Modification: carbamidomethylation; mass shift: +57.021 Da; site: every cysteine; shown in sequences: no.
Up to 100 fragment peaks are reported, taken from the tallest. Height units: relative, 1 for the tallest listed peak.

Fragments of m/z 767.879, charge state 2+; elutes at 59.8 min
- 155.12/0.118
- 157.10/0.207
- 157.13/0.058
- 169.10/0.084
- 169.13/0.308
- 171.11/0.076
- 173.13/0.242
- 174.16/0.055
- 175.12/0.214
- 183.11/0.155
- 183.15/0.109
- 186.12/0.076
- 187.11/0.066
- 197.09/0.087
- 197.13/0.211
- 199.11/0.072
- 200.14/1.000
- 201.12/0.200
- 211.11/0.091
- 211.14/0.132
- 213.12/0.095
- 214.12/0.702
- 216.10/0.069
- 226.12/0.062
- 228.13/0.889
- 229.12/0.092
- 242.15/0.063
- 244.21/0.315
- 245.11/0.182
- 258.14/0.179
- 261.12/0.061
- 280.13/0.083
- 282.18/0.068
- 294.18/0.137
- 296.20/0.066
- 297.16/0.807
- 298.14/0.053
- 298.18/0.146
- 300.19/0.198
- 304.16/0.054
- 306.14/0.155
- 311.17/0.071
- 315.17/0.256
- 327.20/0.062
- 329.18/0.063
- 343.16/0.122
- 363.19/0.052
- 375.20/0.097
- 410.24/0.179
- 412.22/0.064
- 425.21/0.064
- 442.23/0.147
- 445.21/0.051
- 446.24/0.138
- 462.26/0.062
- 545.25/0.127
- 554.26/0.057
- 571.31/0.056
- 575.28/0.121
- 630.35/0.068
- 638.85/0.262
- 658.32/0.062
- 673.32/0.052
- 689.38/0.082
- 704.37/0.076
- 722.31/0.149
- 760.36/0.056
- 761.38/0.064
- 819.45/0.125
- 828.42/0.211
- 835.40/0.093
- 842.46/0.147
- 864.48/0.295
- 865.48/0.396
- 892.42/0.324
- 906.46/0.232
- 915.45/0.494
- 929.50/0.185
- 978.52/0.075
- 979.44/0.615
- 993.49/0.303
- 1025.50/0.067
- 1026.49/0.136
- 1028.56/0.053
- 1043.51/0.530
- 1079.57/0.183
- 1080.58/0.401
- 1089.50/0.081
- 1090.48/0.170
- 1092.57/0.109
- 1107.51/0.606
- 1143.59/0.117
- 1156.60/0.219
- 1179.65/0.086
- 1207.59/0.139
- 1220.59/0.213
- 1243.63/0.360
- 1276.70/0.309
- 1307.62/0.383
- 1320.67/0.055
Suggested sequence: NLSIQSGLM[Oxidation]EAAER
Estimated confidence: 99%
Modifications: oxidation on M9
Chemical formula: C62H107N19O24S
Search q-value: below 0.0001
From protein: DSBA-like thioredoxin domain-containing protein (EHI_002140, C4M817)
Protein positions: 126-139
Observed mass: 1533.743 Da
Order not fixed by the main ion series: N1-L2, Q5-S6
Fragment ions: 175.12 y1, 304.16 y2, 375.20 y3, 446.24 y4, 575.28 y5, 722.31 y6, 835.40 y7, 892.42 y8, 1107.51 y10, 554.26 y10++, 1220.59 y11, 1307.62 y12, 228.13 b2, 315.17 b3, 658.32 y6-CH4SO, 828.42 y8-CH4SO, 915.45 y9-CH4SO, 1043.51 y10-CH4SO, 1089.50 y10-H2O, 1090.48 y10-NH3, 545.25 y10-H2O++, 1156.60 y11-CH4SO, 1243.63 y12-CH4SO, 211.11 b2-NH3, 297.16 b3-H2O, 298.14 b3-NH3, 410.24 b4-H2O, 200.14 a2, 258.14 int. SGL, 311.17 int. SIQ-H2O, 329.18 int. SIQ

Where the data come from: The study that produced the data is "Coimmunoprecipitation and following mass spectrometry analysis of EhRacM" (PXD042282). The origin of the sample is Entamoeba histolytica HM-1:IMSS. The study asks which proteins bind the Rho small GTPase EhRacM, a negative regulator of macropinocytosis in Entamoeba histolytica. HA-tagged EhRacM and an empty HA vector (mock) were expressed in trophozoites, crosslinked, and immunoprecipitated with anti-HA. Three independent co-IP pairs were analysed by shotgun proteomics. Conditions of this sample: strain: HM-1:IMSS; material: trophozoites; genotype: HA-EhRacM overexpression; treatment: DSP crosslinking; medium: BIS medium; extract: anti-HA co-immunoprecipitation eluate. Proteins were proteolysed with trypsin. The instrument was Orbitrap Fusion Lumos.